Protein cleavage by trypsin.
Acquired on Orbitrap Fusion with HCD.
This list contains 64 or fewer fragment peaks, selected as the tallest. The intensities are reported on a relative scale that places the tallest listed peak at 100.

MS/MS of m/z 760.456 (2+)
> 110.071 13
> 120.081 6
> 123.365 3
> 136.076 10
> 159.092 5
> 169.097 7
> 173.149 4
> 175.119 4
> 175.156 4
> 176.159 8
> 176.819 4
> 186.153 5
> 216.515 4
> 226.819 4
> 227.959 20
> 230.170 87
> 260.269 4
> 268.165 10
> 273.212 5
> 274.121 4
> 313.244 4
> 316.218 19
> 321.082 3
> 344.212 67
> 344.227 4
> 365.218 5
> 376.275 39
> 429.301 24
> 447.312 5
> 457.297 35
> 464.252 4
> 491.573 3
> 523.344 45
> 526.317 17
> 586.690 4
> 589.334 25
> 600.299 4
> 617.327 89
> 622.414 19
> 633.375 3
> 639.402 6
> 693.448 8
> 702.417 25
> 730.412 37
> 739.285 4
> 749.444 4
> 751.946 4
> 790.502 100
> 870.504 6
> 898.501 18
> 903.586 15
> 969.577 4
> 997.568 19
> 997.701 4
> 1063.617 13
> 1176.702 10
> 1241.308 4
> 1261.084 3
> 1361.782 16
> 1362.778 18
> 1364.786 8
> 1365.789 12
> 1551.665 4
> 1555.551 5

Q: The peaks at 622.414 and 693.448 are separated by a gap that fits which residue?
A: The residue matching the gap of 71.034 is alanine (A), residue mass 71.037.

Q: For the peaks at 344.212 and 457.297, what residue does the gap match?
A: The residue matching the gap of 113.085 is leucine or isoleucine (L/I), residue mass 113.084.

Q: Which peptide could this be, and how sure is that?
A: [+229.1629]-NIC[+57.0215]LPAVFK[+229.1629] (99%)

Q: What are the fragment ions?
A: 790.502 (y5); 617.327 (b3); 230.170 (intact tag); 344.212 (b1); 523.344 (y2); 376.275 (y1); 730.412 (b4); 457.297 (b2); 589.334 (a3); 702.417 (a4); 429.301 (a2); 997.568 (b7); 622.414 (y3); 316.218 (a1); 898.501 (b6); 903.586 (y6); 1063.617 (y7); 1176.702 (y8); 268.165 (internal PAV); 693.448 (y4); 169.097 (internal PA); 870.504 (a6); 120.081 (immonium F); 274.121 (internal IC[+57.0215]); 600.299 (b3-NH3); 751.946 (parent-NH3²⁺); 969.577 (a7)

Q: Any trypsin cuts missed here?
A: It has none.